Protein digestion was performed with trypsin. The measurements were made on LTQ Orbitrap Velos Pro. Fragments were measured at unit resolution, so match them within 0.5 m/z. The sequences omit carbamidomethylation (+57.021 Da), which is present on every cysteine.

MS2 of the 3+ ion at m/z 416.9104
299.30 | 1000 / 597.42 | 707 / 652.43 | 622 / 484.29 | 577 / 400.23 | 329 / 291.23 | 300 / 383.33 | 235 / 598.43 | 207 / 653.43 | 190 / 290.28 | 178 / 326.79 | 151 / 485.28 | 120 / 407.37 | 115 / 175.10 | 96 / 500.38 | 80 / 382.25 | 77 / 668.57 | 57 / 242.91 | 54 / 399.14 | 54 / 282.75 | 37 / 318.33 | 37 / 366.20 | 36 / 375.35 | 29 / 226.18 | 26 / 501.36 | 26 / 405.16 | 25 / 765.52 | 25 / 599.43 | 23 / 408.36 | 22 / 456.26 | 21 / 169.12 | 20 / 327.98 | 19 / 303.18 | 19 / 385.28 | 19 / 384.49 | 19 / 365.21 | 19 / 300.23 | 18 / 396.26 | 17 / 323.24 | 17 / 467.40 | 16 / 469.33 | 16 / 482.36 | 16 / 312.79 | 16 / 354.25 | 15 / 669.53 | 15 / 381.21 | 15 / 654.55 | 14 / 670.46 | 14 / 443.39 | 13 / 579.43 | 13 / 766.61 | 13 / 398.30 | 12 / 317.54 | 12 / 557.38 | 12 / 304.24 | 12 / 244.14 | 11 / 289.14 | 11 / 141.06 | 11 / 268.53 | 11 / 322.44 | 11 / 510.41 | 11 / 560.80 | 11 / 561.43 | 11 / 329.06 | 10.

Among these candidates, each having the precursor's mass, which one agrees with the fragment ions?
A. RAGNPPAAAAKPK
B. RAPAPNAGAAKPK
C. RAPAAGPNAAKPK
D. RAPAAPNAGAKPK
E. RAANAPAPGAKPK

E: RAANAPAPGAKPK. b and y ions that find a matching peak: 5 for A, 4 for B, 4 for C, 7 for D and 14 for E.

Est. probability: 0.99
Peak assignments: 226.18 y_2-H2O, 242.91 b_5++, 291.23 b_6++, 299.30 y_6++ or b_3, 326.79 b_7++, 375.35 b_8++, 383.33 y_8++, 484.29 b_5, 485.28 b_5 13C, 500.38 y_5, 501.36 y_5 13C, 597.42 y_6, 598.43 y_6 13C, 652.43 b_7, 653.43 b_7 13C, 668.57 y_7, 669.53 y_7 13C, 765.52 y_8, 766.61 y_8 13C